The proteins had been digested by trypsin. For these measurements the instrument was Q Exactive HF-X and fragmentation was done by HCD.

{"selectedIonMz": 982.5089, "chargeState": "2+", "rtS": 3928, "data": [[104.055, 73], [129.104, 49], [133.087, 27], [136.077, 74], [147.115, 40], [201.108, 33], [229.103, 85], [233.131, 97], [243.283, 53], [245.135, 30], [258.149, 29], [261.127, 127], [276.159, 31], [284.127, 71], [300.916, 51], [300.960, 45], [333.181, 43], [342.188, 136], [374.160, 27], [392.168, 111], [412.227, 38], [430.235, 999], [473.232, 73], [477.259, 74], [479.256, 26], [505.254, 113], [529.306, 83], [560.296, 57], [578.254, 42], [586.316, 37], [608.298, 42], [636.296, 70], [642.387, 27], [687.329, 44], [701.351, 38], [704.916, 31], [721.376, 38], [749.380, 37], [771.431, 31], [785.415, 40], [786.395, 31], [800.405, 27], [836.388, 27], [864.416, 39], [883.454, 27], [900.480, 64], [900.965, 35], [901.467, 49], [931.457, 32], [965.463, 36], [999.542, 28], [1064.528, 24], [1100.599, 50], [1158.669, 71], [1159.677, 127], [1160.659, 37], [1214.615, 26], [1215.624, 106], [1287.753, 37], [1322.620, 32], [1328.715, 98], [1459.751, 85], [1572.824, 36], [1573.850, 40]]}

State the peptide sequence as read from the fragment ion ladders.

The precursor is at m/z 982.5089, its charge is 2+, and its neutral mass is 1963.003 Da.

From a start of water plus a proton (19.018), the y ions read from the C-terminal end:
y1 147.115: +128.097 = K
y2 276.159: +129.044 = E
y3 333.181: +57.022 = G
y4 430.235: +97.054 = P
y5 529.306: +99.071 = V
y6 642.387: +113.081 = L/I
y7 771.431: +129.044 = E
y8 900.480: +129.049 = E
y9 999.542: +99.062 = V
y10 1100.599: +101.057 = T
y11 1215.624: +115.025 = D
y12 1328.715: +113.091 = L/I
y13 1459.751: +131.036 = M
y14 1572.824: +113.073 = L/I
From: last y ion; to: whole peptide (MH+); difference: 391.19 = a stretch of undetermined residues

The b series goes from the N-terminus, and its starting value is a proton (1.007):
b2 261.127: +260.120 = a gap, perhaps L/I + M(+15.99), or P + Y
b3 392.168: +131.041 = M
b4 505.254: +113.086 = L/I
b5 636.296: +131.042 = M
b6 749.380: +113.084 = L/I
b7 864.416: +115.036 = D
b8 965.463: +101.047 = T
b9 1064.528: +99.065 = V
b11 1322.620: +258.092 = a mass that would fit E + E

Together the steps give [260.120 Da]MLMLDTVEELVPGEK, with each open stretch written as its mass. Read L as L or I.

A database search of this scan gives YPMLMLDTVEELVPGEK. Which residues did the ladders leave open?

Gap 260.120 -> YP (260.116)
The peptide's calculated mass is 1962.968 Da.

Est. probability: 99%
Matched peaks:
ion	m/z
y1	147.115
y2	276.159
y3	333.181
y4	430.235
y5	529.306
y6	642.387
y7	771.431
y8	900.480
y9	999.542
y10	1100.599
y11	1215.624
y12	1328.715
y13	1459.751
y14	1572.824
y16(2+)	900.965
b2	261.127
b3	392.168
b4	505.254
b5	636.296
b6	749.380
b7	864.416
b8	965.463
b9	1064.528
b11	1322.620
y1-H2O	129.104
y2-H2O	258.149
y4-H2O	412.227
y8-NH3	883.454
y13-H2O(2+)	721.376
b3-H2O	374.160
a2	233.131
a4	477.259
a5	608.298
internal-PM-CO	201.108
internal-PM	229.103
internal-ML	245.135
internal-PGE	284.127
internal-PML	342.188
internal-PMLM	473.232
internal-PMLML	586.316
M immonium	104.055
Y immonium	136.077
y16(2+) 13C	901.467